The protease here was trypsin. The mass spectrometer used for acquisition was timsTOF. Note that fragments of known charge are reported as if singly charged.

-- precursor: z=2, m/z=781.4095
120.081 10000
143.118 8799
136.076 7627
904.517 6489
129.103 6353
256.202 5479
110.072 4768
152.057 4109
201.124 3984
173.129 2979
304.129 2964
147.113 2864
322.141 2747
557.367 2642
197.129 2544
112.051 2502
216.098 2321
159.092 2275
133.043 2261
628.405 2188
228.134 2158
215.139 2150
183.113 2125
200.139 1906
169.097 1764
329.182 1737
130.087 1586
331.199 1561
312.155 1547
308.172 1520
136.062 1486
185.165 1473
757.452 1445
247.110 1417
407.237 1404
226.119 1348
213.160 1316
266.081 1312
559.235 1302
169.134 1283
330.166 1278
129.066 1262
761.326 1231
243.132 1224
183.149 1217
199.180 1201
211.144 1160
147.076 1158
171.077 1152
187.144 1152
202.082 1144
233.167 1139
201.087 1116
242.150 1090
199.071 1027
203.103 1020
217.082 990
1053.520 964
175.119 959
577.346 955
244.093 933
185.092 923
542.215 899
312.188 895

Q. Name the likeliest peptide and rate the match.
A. VTEDNVFEAPTLVK (0.99)

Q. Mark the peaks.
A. imm F at 120.081, y1-H2O at 129.103, y1-NH3 at 130.087, y1 at 147.113, a2 at 173.129, b2-H2O at 183.113, b2 at 201.124, b3-H2O at 312.155, b3 at 330.166, b5-NH3 at 542.215, y5 at 557.367, b5 at 559.235, y6 at 628.405, y7 at 757.452, y8 at 904.517